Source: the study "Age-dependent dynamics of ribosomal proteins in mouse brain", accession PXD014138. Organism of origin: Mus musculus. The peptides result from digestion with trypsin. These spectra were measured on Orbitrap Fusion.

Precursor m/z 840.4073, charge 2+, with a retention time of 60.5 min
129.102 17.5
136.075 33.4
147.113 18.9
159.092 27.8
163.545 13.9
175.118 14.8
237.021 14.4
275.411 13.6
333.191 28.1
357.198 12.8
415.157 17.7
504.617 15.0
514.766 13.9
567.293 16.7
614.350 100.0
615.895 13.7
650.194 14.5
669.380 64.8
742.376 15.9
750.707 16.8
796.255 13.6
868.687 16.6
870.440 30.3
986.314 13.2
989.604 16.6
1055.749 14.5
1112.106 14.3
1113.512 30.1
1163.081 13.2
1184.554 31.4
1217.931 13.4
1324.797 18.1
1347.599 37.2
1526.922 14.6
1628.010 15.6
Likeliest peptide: (fo)-DRDITLQQDAYWK, 60%
Measured neutral mass: 1678.800 Da
Fragment ions:
129.102  y1-H2O
136.075  immonium Y
147.113  y1
159.092  immonium W
333.191  y2
415.157  b3
567.293  y4
742.376  b6
870.440  b7
1113.512  b9
1184.554  b10
1347.599  b11